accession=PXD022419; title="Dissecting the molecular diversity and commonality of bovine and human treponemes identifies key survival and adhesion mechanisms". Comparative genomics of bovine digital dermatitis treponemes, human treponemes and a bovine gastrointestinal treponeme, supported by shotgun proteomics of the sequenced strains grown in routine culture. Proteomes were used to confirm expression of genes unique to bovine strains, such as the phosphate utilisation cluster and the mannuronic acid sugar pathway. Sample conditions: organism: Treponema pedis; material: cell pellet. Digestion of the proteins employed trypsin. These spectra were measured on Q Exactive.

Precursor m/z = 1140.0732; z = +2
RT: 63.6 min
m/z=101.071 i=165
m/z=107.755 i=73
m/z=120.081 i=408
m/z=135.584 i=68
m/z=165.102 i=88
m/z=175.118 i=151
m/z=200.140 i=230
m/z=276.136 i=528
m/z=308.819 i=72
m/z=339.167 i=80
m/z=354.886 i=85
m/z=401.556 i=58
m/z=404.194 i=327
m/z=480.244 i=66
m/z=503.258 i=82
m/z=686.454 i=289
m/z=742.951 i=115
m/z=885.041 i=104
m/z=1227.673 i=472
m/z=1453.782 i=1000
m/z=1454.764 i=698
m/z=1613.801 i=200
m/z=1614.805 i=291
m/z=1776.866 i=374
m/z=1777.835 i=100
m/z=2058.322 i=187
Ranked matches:
* FQQVYC(cam)PEPTVEDTIAILR - 0.90
Calculated monoisotopic mass: 2278.1304 Da | Mass error: +0.6 ppm | Explained intensity: 68% | Bonds covered: 8 of 18 | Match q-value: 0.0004 | Source protein: Chaperone protein ClpB (clpB, S6A8C1) | Protein positions: 333-351 | Measured neutral mass: 2278.132 Da
Interpreted peaks:
  175.12 y1 +R
  686.45 y6
  1227.67 y11
  1453.78 y13 +PE
  1613.80 y14 +C(cam)
  1776.87 y15 +Y
  276.14 b2 +FQ
  404.19 b3 +Q
  503.26 b4 +V
  101.07 imm(Q)
  120.08 imm(F)
  1614.81 y14 M+1